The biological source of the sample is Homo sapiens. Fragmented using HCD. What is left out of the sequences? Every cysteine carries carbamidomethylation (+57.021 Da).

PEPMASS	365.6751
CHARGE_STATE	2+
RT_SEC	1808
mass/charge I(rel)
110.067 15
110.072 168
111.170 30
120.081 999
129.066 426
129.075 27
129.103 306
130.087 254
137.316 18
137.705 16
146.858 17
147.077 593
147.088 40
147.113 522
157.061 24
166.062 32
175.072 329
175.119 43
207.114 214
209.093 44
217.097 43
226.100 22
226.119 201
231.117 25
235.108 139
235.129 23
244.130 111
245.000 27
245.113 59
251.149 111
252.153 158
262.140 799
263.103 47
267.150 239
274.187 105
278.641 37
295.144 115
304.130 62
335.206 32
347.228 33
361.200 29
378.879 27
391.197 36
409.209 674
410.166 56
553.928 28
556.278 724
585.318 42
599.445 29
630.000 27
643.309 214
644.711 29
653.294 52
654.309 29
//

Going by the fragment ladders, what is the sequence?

The precursor ion (m/z 365.6751, charge 2+) has a neutral mass of 729.336 Da.

y ladder (C-terminus first), start = water + proton (19.018):
y1 147.113: +128.095 = K
y2 262.140: +115.027 = D
y3 409.209: +147.069 = F
y4 556.278: +147.069 = F
y5 643.309: +87.031 = S
Gap between the last y ion and the whole peptide (MH+): 87.03 = S

Result: SSFFDK, 729.333 Da (calculated).

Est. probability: 99%
Identified fragments:
- imm F, 120.081
- y1-H2O, 129.103
- y1-NH3, 130.087
- a2, 147.077
- y1, 147.113
- b2-H2O, 157.061
- b2, 175.072
- SF-CO internal, 207.114
- SF-H2O internal, 217.097
- SF internal, 235.108
- y2-H2O, 244.130
- y2-NH3, 245.113
- y2, 262.140
- FD internal, 263.103
- FF-CO internal, 267.150
- y4^2, 278.641
- FF internal, 295.144
- b3-H2O, 304.130
- y3-H2O, 391.197
- y3, 409.209
- y4, 556.278
- y5, 643.309